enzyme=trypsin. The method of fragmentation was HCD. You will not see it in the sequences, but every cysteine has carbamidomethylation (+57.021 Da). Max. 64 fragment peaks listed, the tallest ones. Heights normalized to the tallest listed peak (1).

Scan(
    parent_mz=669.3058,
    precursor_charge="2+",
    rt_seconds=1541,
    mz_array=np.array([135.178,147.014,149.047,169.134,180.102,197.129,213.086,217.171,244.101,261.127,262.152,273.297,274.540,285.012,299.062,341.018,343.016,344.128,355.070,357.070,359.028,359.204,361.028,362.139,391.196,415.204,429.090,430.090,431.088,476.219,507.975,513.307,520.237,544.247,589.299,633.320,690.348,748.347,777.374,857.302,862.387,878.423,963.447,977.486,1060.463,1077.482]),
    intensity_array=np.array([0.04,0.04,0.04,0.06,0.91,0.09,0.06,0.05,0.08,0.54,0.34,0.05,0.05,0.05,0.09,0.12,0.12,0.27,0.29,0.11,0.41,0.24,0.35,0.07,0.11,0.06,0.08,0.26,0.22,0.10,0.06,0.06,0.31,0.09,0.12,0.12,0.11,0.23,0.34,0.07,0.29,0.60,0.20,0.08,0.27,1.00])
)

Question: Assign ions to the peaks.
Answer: 262.152 (y2), 391.196 (y3), 520.237 (y4), 633.320 (y5), 748.347 (y6), 862.387 (y7), 963.447 (y8), 1077.482 (y9), 261.127 (b2), 476.219 (b4), 1060.463 (y9-NH3), 197.129 (b2-CH4SO)

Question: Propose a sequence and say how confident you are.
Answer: LM[+15.9949]NTNDLEESR, very strong, 99%

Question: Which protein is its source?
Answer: Legumain (LGMN, Q99538), residues 319 to 329.

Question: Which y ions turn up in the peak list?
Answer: y2, y3, y4, y5, y6, y7, y8 and y9.

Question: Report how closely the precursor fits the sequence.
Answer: The calculated m/z is 669.3037, so the error is +3.1 ppm.